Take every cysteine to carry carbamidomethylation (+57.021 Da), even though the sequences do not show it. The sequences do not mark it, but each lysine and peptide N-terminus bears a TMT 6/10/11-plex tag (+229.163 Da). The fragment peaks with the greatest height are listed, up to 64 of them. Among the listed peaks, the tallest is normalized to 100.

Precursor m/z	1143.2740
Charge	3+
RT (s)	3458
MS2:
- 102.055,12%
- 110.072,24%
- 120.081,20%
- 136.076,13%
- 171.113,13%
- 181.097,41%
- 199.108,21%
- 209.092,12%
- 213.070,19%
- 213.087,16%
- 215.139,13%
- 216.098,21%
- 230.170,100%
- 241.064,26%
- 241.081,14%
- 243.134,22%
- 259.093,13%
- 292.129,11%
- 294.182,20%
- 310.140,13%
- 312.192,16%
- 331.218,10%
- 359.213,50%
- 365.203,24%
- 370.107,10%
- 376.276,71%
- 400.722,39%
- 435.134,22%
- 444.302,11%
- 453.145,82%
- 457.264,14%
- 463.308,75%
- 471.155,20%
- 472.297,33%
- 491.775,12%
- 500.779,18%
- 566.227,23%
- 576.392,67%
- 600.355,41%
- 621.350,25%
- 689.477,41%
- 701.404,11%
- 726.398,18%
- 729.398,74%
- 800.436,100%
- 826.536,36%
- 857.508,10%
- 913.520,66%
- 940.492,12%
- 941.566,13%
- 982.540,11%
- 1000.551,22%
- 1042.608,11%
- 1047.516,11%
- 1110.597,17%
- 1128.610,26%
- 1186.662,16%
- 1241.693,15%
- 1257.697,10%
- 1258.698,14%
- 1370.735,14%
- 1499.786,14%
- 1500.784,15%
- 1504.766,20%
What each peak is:
800.436 b5+
230.170 whole tag
463.308 y2+
729.398 b4+
376.276 y1+
576.392 y3+
913.520 b6+
359.213 b1+
181.097 int. PT-H2O
689.477 y4+
600.355 b3+
826.536 y5+
472.297 b2+
1128.610 b8+
110.072 immonium H
1000.551 b7+
243.134 int. LE
216.098 int. SQ
199.108 int. PT
294.182 int. PTL-H2O
1504.766 y12+
1110.597 b8-H2O+
312.192 int. PTL
1186.662 y9+
1241.693 b9+
1500.784 b11+ isotope
1370.735 b10+
1258.698 y10+ isotope
241.081 int. EE-H2O
1499.786 b11+
941.566 y6+
215.139 int. TL
259.093 int. EE
171.113 int. PT-CO
102.055 immonium E
444.302 a2+
701.404 a4+
982.540 b7-H2O+
1042.608 y7+
331.218 a1+
1257.697 y10+
Top candidate: EIQEALSQLEEPTLISCAGSTDHLLSK, 0.99
Mods: only the fixed ones
Molecular formula: C142[13C]8H249N35[15N]2O51S
Calculated monoisotopic mass: 3426.7958 Da
Share of listed intensity explained: 72%
Bond coverage: 21 of 26
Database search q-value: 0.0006
Taxon: Mus musculus
Precursor neutral mass: 3426.800 Da
Residues the ladder does not order: P12-I15, S16-C17, G19-S20

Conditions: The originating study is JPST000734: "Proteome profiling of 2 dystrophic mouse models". The sample was obtained from Mus musculus. Sample details: strain: C57BL/6 background; material: tibialis anterior muscle; health: mixed: healthy and Duchenne muscular dystrophy models; time: 16 weeks of age; multiplexed genotypes: wild type, mdx, mdx52 (3 mice each); fraction: IEF fraction 31. The protease used was trypsin. Instrument: Q Exactive; fragmentation: HCD.